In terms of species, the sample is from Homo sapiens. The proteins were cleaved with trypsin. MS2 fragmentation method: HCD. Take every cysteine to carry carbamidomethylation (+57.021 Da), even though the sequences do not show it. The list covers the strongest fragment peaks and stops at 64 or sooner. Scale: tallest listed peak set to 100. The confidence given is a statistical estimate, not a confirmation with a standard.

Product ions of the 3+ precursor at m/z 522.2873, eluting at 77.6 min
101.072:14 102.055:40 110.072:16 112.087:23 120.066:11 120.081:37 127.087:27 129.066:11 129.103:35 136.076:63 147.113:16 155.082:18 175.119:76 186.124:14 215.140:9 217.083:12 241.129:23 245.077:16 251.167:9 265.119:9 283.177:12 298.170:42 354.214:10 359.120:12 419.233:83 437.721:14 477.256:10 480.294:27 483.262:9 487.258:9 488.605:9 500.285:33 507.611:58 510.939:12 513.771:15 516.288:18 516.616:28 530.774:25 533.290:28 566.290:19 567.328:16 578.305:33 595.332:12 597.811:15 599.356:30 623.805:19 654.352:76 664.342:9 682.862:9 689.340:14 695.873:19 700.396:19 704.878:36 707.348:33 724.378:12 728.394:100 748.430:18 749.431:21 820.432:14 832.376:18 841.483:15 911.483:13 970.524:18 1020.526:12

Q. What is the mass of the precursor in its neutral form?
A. Applying (m/z − 1.00728) × 3 yields 1563.840 Da.

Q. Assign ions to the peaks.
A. 175.119 -> y_1 +R | 595.332 -> y_4 +TYR | 298.170 -> y_4^2 | 724.378 -> y_5 +E | 419.233 -> y_6^2 +I | 533.290 -> y_8^2 +VE | 597.811 -> y_9^2 +E | 654.352 -> y_10^2 +L | 488.605 -> y_11^3 +R | 186.124 -> b_3^2 +TRL | 500.285 -> b_4 +E | 599.356 -> b_5 +V | 728.394 -> b_6 +E | 841.483 -> b_7 +I | 970.524 -> b_8 +E | 695.873 -> b_11^2 +TYR | 477.256 -> y_3-NH3 | 578.305 -> y_4-NH3 | 707.348 -> y_5-NH3 | 820.432 -> y_6-NH3 | 241.129 -> b_2-NH3 | 354.214 -> b_3-NH3 | 483.262 -> b_4-NH3 | 700.396 -> a_6 | 516.288 -> precursor-H2O^3 | 516.616 -> precursor-NH3^3 | 265.119 -> internal-TY | 102.055 -> imm E | 112.087 -> imm R-NH3 | 136.076 -> imm Y

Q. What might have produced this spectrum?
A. TRLEVEIETYRR, 0.99